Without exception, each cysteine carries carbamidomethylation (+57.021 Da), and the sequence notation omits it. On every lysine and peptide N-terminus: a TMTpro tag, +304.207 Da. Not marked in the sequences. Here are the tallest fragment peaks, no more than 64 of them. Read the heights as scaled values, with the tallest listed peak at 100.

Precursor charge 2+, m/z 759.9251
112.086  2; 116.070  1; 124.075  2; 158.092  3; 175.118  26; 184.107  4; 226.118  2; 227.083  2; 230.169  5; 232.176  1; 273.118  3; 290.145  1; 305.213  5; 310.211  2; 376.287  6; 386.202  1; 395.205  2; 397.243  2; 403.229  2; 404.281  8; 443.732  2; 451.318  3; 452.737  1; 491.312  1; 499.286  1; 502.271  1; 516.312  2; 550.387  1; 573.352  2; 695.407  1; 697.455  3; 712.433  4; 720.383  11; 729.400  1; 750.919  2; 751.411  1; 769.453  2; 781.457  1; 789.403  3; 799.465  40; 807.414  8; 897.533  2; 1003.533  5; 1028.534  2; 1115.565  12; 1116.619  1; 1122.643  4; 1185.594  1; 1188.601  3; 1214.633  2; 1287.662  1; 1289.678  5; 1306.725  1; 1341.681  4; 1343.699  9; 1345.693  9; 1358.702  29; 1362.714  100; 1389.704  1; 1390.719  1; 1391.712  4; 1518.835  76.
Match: VSNDSPVLLDR (prob. 99%)
PTMs: only the fixed ones; Share of listed intensity explained: 53%; Backbone bonds with an ion: 8 of 10; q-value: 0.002; Measured neutral mass: 1517.836 Da; Order not shown by the fragments: N3-D4, P6-V7
Identified fragments: 175.118 -> y1+; 290.145 -> y2+; 403.229 -> y3+; 516.312 -> y4+; 712.433 -> y6+; 799.465 -> y7+; 1028.534 -> y9+; 1115.565 -> y10+; 404.281 -> b1+; 491.312 -> b2+; 720.383 -> b4+; 807.414 -> b5+; 1003.533 -> b7+; 1116.619 -> b8+; 158.092 -> y1-NH3+; 273.118 -> y2-NH3+; 386.202 -> y3-NH3+; 499.286 -> y4-NH3+; 695.407 -> y6-NH3+; 781.457 -> y7-H2O+; 789.403 -> b5-H2O+; 376.287 -> a1+; 750.919 -> parent-H2O++; 751.411 -> parent-NH3++; 1518.835 -> parent+; 310.211 -> internal-PVL; 397.243 -> internal-SPVL; 112.086 -> immonium R-NH3; 305.213 -> tag ion

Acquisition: The enzyme used for digestion was trypsin. MS used: Orbitrap Exploris 480. Charge deconvolution was applied to those fragments whose charge was readable.